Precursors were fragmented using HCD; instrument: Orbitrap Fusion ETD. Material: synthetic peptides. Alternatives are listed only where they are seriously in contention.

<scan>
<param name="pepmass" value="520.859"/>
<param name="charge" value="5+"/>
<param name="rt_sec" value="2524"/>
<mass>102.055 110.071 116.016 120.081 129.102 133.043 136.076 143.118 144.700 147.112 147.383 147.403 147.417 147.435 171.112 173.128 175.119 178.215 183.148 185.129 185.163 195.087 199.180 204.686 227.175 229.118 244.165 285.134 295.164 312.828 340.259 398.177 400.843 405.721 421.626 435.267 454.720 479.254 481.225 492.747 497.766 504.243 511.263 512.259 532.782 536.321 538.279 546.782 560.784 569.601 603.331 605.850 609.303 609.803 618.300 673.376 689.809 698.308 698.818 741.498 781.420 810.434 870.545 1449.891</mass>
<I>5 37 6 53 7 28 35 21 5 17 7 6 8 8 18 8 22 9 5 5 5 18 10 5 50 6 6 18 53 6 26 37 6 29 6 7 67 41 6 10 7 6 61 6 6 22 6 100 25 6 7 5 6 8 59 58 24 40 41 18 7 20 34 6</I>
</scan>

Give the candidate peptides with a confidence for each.
GHFNTTHLLALC[Carbamidomethyl]DYFHHTFIR
How sure: 99%
Runners-up: -

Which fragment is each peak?
110.071,immonium H
120.081,immonium F
133.043,immonium C(cam)
136.076,immonium Y
175.119,y1
185.129,internal LA
195.087,b2
199.180,internal LL-28
227.175,internal LL
285.134,internal HF
398.177,b7^2+
405.721,y6^2+
435.267,y3
454.720,b8^2+
479.254,y7^2+
511.263,b9^2+
536.321,y4
546.782,b10^2+
560.784,y8^2+
618.300,y9^2+
673.376,y5
689.809,y10-17^2+
698.308,y10^2+
698.818,y10^2+ isotope
810.434,y6